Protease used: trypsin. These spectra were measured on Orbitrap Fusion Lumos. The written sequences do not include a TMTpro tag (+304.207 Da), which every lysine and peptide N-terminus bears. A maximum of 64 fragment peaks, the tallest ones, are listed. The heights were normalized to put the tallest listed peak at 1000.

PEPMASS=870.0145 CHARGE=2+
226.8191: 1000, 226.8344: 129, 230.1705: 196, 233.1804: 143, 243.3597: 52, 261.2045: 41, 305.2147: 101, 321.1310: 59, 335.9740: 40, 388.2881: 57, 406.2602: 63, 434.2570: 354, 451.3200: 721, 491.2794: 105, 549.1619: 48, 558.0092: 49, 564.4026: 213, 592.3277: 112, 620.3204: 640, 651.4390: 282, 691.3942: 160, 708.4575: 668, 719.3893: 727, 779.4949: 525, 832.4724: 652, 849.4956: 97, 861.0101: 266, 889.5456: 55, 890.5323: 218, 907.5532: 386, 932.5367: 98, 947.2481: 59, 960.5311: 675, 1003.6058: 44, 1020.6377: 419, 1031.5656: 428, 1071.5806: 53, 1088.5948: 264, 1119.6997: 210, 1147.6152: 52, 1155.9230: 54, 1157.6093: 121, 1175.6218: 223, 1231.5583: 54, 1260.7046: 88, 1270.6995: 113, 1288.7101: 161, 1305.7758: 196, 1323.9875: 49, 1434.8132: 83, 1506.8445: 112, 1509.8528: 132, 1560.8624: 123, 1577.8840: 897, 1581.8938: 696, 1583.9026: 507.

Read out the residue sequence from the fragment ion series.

Precursor neutral mass is 1738.014 Da (m/z 870.0145, charge state 2+).

y ions in order from the C-terminus, measured from water plus a proton (19.018):
y1 451.3200: +432.3022 = K(+304.21)
y2 564.4026: +113.0826 = L/I
y3 651.4390: +87.0364 = S
y4 708.4575: +57.0185 = G
y5 779.4949: +71.0374 = A
y6 907.5532: +128.0583 = Q
y7 1020.6377: +113.0845 = L/I
y8 1119.6997: +99.0620 = V
y? 1305.7758: +186.0761 = a gap that fits W, or A + D, or E + G (order open)
The whole peptide (MH+) lies 433.25 above the last y ion, matching E with the terminal +304.21

b ladder as read from the N-terminus, with a proton (1.007) as the base:
b1 434.2570: +433.2497 = E with the terminal +304.21
b2 491.2794: +57.0224 = G
b3 620.3204: +129.0410 = E
b4 719.3893: +99.0689 = V
b5 832.4724: +113.0831 = L/I
b6 960.5311: +128.0587 = Q
b7 1031.5656: +71.0345 = A
b8 1088.5948: +57.0292 = G
b9 1175.6218: +87.0270 = S
b10 1288.7101: +113.0883 = L/I
Last b ion to whole peptide (MH+, less water): 432.30 = K(+304.21)

The assignment is EGEVLQAGSLK, and calculation gives its mass as 1738.012 Da. Telling L from I takes more than these masses.

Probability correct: 99%
Assignments:
intact tag 305.2147
a1 406.2602
b1 434.2570
y1 451.3200
b2 491.2794
y2 564.4026
a3 592.3277
b3 620.3204
y3 651.4390
a4 691.3942
y4 708.4575
b4 719.3893
y5 779.4949
b5 832.4724
p-H2O++ 861.0101
y6-H2O 889.5456
y6-NH3 890.5323
y6 907.5532
a6 932.5367
b6 960.5311
y7-NH3 1003.6058
y7 1020.6377
b7 1031.5656
b8 1088.5948
y8 1119.6997
b9-H2O 1157.6093
b9 1175.6218
a10 1260.7046
b10-H2O 1270.6995
b10 1288.7101
y10 1305.7758